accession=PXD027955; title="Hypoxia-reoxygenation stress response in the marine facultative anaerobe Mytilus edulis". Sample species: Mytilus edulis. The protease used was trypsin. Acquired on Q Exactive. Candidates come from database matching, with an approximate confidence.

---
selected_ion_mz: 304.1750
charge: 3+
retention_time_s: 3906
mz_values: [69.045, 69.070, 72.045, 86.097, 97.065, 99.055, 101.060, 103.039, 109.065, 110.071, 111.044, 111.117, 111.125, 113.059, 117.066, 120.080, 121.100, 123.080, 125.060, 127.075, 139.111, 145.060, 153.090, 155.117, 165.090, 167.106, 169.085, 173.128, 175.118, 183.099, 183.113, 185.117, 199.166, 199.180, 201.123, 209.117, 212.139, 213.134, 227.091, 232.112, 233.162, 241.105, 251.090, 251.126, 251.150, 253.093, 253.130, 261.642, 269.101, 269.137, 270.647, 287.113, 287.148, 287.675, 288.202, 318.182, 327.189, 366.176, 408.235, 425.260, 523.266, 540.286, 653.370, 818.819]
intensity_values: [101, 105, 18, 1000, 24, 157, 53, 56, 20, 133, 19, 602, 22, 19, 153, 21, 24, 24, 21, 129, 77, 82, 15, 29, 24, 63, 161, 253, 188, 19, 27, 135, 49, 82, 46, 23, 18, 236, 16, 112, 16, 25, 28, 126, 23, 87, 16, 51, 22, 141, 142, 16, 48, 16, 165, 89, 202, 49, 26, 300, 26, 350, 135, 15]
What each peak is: y1+ +R (175.12), y2+ +L (288.20), y3+ +H (425.26), y3++ (213.13), y4+ +D (540.29), y4++ (270.65), y5+ +I (653.37), y5++ (327.19), y3-NH3+ (408.24), y4-NH3+ (523.27), y4-H2O++ (261.64), y5-H2O++ (318.18), internal-HL (251.15), internal-DH (253.09), internal-IDH (366.18), L/I immonium (86.10), H immonium (110.07)
Call: KEIDHLR - firm
PTMs: none
Calculated monoisotopic mass: 909.5032 Da
Precursor mass error: -0.0 ppm
Intensity explained: 49%
Bond coverage: 5 of 6
Protein match: ODAD1 central coiled coil region domain-containing protein (MEDL_38199, A0A8S3SUI8)
Location: 173-179
Organism: Mytilus edulis
Observed mass: 909.503 Da